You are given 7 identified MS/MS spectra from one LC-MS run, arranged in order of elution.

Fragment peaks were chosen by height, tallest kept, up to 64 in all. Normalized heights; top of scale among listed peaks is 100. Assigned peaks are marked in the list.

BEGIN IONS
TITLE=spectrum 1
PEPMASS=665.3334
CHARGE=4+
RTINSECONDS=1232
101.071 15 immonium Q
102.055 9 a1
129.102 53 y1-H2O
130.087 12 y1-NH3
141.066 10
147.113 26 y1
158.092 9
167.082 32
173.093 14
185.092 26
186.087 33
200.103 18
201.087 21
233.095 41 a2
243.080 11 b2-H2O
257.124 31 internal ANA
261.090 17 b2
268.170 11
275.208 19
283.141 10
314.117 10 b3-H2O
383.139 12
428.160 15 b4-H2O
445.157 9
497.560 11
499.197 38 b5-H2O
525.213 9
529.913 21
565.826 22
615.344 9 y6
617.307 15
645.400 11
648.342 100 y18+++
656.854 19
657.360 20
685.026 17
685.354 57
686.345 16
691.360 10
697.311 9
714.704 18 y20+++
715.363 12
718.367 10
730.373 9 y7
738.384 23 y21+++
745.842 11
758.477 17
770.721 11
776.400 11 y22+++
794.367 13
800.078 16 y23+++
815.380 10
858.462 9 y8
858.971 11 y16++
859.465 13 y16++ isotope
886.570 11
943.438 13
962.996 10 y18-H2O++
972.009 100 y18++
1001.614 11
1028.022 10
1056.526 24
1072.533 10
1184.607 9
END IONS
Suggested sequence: EMANAAQPEESTKKEGVKDTPQAAK
Posterior probability: 90%
Mods: none | Molecular formula: C110H184N32O42S | Theoretical neutral mass: 2657.2967 Da | Matched intensity: 49% | Bonds covered: 10 of 24 | From protein: Zinc finger CCCH domain-containing protein 8 (ZC3H8, Q8N5P1) | Order not shown by the fragments: E1-M2, A6-Q7, P8-E9, E10-V17, T20-A24
Likely co-fragmented peptide: AEEDKLEQIKK [z=2] - b2 201.087, y2 275.208, b4 445.157, y6 758.477, b7 815.380, y7 886.570, b8 943.438, b9 1056.526

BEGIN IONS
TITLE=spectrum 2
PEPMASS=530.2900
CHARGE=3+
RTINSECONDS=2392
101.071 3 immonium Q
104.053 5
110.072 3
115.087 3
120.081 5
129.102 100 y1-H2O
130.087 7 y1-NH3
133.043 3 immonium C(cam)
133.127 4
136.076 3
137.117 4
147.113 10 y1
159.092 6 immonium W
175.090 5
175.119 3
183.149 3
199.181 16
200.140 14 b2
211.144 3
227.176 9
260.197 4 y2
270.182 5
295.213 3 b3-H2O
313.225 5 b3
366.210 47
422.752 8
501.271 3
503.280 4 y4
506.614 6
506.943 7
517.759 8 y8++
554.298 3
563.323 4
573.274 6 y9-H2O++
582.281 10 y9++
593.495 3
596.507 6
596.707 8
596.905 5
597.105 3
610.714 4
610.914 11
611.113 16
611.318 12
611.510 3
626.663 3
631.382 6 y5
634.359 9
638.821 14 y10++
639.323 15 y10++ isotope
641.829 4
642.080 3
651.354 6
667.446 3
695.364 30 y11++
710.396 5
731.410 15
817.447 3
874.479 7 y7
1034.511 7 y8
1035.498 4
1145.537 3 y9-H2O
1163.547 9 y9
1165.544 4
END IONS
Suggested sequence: AKLIEC(cam)GWKDQLK
Posterior probability: 99%
Mods: carbamidomethylation on C6 | Molecular formula: C71H117N19O20S | Theoretical neutral mass: 1587.8443 Da | Matched intensity: 50% | Bonds covered: 9 of 12 | From protein: Transcription and mRNA export factor ENY2 (ENY2, Q9NPA8) | Order not shown by the fragments: A1-K2, G7-W8, D10-Q11

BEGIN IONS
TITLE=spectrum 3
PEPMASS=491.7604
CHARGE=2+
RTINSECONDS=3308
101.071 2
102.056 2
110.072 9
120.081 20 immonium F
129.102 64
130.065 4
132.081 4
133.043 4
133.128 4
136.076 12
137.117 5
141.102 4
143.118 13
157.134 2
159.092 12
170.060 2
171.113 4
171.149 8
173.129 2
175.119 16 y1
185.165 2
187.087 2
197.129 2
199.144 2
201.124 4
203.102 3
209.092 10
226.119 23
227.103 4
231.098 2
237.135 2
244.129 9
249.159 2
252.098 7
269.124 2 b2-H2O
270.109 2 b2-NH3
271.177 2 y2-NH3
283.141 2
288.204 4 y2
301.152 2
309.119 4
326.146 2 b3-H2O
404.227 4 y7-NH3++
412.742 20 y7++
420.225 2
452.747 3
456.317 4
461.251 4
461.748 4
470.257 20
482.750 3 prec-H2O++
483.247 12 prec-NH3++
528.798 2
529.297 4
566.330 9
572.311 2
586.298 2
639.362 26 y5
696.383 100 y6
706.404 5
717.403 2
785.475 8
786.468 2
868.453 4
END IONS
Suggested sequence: (carb)-DKGFGFIR
Posterior probability: 99%
Mods: carbamylation on the N-terminus | Molecular formula: C45H67N13O12 | Theoretical neutral mass: 981.5032 Da | Matched intensity: 40% | Bonds covered: 5 of 7 | From protein: Non-POU domain-containing octamer-binding protein (NONO, Q15233) | Order not shown by the fragments: F4-F6

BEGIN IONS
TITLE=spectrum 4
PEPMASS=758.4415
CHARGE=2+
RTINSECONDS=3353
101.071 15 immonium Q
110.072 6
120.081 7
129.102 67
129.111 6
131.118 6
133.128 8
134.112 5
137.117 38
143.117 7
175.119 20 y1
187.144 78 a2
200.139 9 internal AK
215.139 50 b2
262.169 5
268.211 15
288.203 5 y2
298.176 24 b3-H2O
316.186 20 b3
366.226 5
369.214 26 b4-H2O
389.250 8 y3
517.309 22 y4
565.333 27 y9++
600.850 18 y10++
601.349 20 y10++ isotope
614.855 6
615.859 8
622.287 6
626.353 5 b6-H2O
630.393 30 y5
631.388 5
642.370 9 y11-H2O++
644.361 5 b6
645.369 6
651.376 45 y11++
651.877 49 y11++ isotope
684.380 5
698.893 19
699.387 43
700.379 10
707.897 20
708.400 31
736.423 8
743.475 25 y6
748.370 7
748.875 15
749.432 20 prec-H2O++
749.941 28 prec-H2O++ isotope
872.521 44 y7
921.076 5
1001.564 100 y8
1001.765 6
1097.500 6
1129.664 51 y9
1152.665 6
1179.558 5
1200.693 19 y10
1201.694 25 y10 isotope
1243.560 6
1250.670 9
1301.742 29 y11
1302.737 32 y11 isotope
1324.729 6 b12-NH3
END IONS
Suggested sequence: TLTAKEELLQTLR
Posterior probability: 99%
Mods: none | Molecular formula: C66H118N18O22 | Theoretical neutral mass: 1514.8668 Da | Matched intensity: 68% | Bonds covered: 11 of 12 | From protein: Cytoplasmic tRNA 2-thiolation protein 2 (CTU2, Q2VPK5) | Order not shown by the fragments: T1-L2

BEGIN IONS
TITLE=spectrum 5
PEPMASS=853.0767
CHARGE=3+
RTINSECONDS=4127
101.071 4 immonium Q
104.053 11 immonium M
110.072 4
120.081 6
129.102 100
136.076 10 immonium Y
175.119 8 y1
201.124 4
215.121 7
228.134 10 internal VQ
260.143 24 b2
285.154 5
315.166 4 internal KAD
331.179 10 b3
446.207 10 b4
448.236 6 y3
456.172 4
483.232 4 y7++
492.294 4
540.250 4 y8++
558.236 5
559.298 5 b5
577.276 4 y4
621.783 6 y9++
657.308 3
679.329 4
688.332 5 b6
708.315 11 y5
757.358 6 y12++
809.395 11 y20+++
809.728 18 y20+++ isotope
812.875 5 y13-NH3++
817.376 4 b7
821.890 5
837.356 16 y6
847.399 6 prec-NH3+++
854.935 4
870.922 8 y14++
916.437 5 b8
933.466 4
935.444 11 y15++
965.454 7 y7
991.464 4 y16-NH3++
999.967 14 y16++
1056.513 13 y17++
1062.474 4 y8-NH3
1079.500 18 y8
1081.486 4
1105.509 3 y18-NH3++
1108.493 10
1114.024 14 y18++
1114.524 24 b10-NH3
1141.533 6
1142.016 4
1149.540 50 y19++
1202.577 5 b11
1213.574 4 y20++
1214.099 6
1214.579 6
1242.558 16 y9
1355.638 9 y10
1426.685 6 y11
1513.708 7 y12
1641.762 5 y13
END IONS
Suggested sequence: MKADLEEVQSALYNKEMEC(cam)LR
Posterior probability: 99%
Mods: carbamidomethylation on C19 | Molecular formula: C107H177N29O37S3 | Theoretical neutral mass: 2556.2022 Da | Matched intensity: 69% | Bonds covered: 19 of 20 | From protein: Kinesin-like protein KIF15 (KIF15, Q9NS87) | Order not shown by the fragments: C19-L20

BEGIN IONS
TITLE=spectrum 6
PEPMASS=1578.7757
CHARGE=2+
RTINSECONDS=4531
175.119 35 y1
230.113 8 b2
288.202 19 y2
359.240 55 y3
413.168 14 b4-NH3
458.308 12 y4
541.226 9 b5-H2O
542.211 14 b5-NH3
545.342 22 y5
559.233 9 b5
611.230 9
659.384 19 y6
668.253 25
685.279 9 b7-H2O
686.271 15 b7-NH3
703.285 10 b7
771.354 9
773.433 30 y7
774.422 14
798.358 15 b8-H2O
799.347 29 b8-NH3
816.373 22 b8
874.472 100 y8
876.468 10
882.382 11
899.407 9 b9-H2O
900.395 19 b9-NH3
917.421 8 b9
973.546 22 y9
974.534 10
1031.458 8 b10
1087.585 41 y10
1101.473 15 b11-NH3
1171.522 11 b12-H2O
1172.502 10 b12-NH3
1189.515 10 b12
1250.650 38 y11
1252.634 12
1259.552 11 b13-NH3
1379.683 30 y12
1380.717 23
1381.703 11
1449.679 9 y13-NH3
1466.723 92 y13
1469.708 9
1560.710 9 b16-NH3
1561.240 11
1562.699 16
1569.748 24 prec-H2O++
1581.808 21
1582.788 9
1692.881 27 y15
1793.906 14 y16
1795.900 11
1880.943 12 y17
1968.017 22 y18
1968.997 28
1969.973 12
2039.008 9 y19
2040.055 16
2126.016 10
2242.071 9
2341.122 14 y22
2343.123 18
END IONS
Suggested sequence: QTAEESGITNSASSTLLSEYNVTNNSVALR
Posterior probability: 99%
Mods: none | Molecular formula: C130H214N38O53 | Theoretical neutral mass: 3155.5218 Da | Matched intensity: 75% | Bonds covered: 24 of 29 | From protein: Cell division cycle 5-like protein (CDC5L, Q99459) | Order not shown by the fragments: Q1-T2, A3-E5, S6-G7

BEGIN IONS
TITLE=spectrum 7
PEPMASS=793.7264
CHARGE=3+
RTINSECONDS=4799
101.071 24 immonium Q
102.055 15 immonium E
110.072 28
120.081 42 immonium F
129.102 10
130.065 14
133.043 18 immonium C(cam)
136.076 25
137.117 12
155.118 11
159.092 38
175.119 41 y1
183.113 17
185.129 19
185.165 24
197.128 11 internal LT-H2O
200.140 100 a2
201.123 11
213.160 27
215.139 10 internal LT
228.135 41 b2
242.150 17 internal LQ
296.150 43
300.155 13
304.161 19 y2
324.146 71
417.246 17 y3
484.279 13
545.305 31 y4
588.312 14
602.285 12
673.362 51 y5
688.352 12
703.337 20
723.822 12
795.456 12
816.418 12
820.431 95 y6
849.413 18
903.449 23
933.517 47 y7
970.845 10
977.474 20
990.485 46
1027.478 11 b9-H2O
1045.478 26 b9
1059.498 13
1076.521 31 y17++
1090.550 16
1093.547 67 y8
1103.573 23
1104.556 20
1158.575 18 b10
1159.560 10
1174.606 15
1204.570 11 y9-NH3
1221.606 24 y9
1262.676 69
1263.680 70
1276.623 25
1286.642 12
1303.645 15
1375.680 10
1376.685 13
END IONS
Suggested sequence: NLTENKESELQC(cam)LFQQIER
Posterior probability: 99%
Mods: carbamidomethylation on C12 | Molecular formula: C100H163N29O36S | Theoretical neutral mass: 2378.1536 Da | Matched intensity: 46% | Bonds covered: 11 of 18 | From protein: Centrosomal protein of 128 kDa (CEP128, Q6ZU80) | Order not shown by the fragments: N1-L2, T3-E9

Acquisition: Sample origin: Homo sapiens. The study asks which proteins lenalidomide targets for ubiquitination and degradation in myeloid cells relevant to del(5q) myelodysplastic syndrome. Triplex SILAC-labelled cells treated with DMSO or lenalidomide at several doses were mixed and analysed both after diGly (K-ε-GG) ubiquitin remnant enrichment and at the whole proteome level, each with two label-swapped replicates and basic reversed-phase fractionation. Enzyme used for proteolysis: trypsin. Ion dissociation was performed by HCD.